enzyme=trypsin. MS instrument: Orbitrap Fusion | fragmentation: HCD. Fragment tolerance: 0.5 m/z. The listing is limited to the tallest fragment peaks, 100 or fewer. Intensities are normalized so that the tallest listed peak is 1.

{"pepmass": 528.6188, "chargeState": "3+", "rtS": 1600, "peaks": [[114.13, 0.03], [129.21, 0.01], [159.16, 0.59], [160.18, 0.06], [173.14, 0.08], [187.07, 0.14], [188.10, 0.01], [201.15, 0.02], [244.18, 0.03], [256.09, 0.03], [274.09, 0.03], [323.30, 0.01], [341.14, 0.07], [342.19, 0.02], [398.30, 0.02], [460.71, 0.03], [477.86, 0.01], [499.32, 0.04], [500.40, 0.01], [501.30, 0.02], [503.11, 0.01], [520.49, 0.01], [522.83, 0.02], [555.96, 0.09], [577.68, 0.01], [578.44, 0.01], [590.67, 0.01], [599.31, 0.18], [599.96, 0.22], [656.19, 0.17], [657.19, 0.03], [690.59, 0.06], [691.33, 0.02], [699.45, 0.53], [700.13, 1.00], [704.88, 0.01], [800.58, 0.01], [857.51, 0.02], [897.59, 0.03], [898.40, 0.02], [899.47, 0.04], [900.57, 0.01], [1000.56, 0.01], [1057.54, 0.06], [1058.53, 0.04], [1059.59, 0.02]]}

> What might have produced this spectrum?
SVSLSGRPTAETGPPK
Confidence: 99%
Other contenders: n/a

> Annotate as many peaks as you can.
159.16 = a2, 187.07 = b2, 244.18 = y2, 256.09 = b3-H2O, 274.09 = b3, 341.14 = y3, 398.30 = y4, 499.32 = y5, 500.40 = y5 13C, 555.96 = y11++, 599.31 = y12++, 656.19 = y13++, 690.59 = y14-H2O++, 699.45 = y7 or y14++, 897.59 = y9

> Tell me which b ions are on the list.
b2 and b3.

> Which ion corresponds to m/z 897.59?
The peak at m/z 897.59 belongs to y9, i.e. the last 9 residues (PTAETGPPK), charge 1+.

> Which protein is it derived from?
MucR family transcriptional regulator (BK022_13620, A0A1S1P548), residues 48 to 63.